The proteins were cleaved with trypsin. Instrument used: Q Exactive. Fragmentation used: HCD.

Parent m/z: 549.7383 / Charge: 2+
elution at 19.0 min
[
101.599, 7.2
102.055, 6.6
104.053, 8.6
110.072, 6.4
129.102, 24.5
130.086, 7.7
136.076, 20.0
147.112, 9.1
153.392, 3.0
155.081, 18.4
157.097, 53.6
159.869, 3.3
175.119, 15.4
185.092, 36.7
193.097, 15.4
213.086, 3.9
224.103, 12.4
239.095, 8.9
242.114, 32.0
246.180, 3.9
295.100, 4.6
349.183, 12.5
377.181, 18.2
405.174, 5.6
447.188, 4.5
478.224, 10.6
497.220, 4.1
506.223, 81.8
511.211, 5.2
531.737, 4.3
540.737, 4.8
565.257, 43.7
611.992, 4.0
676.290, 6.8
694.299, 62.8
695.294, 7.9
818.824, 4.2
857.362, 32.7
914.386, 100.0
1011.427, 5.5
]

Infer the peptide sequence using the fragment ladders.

The precursor sits at m/z 549.7383 with charge 2+, so the neutral mass is 1097.462 Da.

Reading the y ions from the C-terminus, with water plus a proton (19.018) as the start:
y1 175.119: +156.101 = R
y3 349.183: +174.064 = a gap consistent with S + S
y4 478.224: +129.041 = E
y5 565.257: +87.033 = S
y6 694.299: +129.042 = E
y7 857.362: +163.063 = Y
y8 914.386: +57.024 = G
What is left from the last y ion to MH+: 184.08 = perhaps P + S (order unknown)

With a proton (1.007) as the starting point, the b ladder from the N-terminus reads:
b2 185.092: +184.085 = perhaps P + S (order unknown)
b3 242.114: +57.022 = G
b4 405.174: +163.060 = Y

Sequence with mass gaps: [184.085]GYESE[174.064]R.

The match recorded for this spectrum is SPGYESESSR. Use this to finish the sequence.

184.085 Da is SP, whose residues add up to 184.085.
174.064 Da is SS, whose residues add up to 174.064.
Total: 1097.463 Da calculated, 1097.462 Da from the precursor.

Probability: 0.99
Fragment matches:
175.119 y1+
349.183 y3+
478.224 y4+
565.257 y5+
694.299 y6+
857.362 y7+
914.386 y8+
506.223 y9++
185.092 b2+
242.114 b3+
405.174 b4+
676.290 y6-H2O+
497.220 y9-H2O++
224.103 b3-H2O+
157.097 a2+
377.181 a4+
540.737 prec-H2O++
155.081 PG internal
447.188 PGYE internal
102.055 imm E
136.076 imm Y